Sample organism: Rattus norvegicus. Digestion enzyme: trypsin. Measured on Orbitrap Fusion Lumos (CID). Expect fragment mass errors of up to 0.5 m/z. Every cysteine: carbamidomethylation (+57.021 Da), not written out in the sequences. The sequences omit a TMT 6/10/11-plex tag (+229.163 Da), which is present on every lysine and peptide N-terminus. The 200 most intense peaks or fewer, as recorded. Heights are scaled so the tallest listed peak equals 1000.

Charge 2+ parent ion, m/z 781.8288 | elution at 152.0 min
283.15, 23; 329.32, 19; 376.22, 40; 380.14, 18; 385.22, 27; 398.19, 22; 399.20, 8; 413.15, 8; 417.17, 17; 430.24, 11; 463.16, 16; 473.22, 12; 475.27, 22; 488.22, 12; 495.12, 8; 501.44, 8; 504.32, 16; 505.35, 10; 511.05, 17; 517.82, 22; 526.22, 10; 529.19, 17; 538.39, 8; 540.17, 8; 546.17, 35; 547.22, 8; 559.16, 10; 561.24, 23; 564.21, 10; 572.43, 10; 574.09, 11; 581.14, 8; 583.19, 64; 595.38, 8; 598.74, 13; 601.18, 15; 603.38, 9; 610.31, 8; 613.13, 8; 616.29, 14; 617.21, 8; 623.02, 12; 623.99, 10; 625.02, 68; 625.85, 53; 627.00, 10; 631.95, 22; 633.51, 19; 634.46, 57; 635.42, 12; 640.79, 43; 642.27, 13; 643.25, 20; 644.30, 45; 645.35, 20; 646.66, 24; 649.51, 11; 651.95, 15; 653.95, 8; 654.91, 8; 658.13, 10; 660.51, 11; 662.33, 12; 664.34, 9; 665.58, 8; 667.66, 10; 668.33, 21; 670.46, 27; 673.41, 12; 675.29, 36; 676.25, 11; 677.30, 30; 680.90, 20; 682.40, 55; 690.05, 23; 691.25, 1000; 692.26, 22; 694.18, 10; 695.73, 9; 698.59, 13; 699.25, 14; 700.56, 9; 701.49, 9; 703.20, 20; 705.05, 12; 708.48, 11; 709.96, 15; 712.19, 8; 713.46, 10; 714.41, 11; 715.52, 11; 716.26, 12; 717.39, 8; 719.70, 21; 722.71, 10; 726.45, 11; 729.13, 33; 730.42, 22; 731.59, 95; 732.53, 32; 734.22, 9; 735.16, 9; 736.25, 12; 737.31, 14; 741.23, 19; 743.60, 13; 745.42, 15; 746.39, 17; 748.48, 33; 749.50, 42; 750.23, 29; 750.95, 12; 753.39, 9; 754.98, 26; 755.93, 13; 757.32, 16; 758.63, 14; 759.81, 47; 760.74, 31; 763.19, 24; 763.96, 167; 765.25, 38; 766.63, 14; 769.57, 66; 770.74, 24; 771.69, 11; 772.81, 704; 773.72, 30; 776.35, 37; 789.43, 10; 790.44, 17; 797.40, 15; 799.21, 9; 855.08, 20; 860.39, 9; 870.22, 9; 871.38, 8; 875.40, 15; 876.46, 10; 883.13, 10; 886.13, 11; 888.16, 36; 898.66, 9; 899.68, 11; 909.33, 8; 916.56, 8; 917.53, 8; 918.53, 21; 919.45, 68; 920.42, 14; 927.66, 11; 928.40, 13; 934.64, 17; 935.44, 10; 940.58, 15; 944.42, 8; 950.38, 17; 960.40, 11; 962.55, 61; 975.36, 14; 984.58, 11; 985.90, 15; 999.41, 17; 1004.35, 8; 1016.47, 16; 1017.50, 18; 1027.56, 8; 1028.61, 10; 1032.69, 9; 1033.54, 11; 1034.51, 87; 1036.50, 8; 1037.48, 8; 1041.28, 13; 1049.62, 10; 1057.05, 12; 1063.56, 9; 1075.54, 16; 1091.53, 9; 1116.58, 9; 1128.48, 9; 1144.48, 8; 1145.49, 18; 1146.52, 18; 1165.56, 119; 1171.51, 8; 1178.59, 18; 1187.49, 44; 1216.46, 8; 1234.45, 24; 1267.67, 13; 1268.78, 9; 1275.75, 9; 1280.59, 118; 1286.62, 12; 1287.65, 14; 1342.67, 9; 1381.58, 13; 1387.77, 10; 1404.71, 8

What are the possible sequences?
VTMNDEDMDTY
Estimated probability: 99%

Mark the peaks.
772.81 [p-H2O++] | 1165.56 [b8+] | 1280.59 [b9+] | 1034.51 [b7+] | 919.45 [b6+] | 644.30 [y5+] | 675.29 [b4+] | 1234.45 [y10+] | 561.24 [b3+] | 283.15 [y2+] | 398.19 [y3+] | 645.35 [y5+ M+1] | 920.42 [b6+ M+1] | 676.25 [b4+ M+1] | 399.20 [y3+ M+1]

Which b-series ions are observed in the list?
b3, b4, b6, b7, b8 and b9.

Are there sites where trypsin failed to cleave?
None were missed.

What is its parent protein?
PAT complex subunit CCDC47 (Ccdc47, Q5U2X6), residues 249 to 259.

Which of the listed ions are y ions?
y2, y3, y5 and y10.